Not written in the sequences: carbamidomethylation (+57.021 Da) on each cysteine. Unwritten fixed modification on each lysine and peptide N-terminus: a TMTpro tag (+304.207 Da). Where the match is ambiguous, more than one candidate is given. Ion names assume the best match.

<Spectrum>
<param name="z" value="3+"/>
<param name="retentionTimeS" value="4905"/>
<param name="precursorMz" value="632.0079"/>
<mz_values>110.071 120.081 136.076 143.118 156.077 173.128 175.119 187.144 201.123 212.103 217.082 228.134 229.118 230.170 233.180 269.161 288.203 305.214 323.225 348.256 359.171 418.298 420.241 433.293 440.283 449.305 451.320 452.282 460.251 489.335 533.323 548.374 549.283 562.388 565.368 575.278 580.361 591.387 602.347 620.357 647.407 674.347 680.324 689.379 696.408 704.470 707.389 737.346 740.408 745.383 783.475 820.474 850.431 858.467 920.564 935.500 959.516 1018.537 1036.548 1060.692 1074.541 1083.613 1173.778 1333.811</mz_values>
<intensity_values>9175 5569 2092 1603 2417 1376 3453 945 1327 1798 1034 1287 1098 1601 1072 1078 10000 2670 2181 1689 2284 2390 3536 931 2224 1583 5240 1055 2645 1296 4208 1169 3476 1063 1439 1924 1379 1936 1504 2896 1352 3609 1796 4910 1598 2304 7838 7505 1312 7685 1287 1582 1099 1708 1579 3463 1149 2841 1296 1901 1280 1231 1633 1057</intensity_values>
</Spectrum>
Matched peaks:
m/z 175.119: y1
m/z 288.203: y2
m/z 460.251: y4
m/z 575.278: y5
m/z 674.347: y6
m/z 745.383: y7
m/z 858.467: y8
m/z 959.516: y9
m/z 1074.541: y10
m/z 420.241: b1
m/z 533.323: b2
m/z 620.357: b3
m/z 707.389: b4
m/z 820.474: b5
m/z 935.500: b6
m/z 1036.548: b7
m/z 602.347: b3-H2O
m/z 689.379: b4-H2O
m/z 1018.537: b7-H2O
m/z 173.128: internal-LS-CO
m/z 201.123: internal-LS
m/z 217.082: internal-DT
m/z 229.118: internal-ID
m/z 305.214: intact tag
ID: DLSSIDTLAVDGDIR [confident]
Modifications: only the fixed ones | Elemental formula: C74[13C]7H137N19[15N]2O30 | Theoretical neutral mass: 1893.0016 Da | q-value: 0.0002 | Protein's organism: Rattus norvegicus | Precursor neutral mass: 1893.002 Da | Order not fixed by the main ion series: G12-D13

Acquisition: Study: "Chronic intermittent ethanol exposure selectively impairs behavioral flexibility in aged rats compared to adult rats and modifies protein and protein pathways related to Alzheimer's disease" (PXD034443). Sampled organism(s): Rattus norvegicus. Sample details: material: hippocampus; time: aged (70 weeks old at start); tmt mix: ethanol gavage and water gavage rats; fraction: 16. The proteins had been digested by trypsin. Data were collected on Q Exactive HF.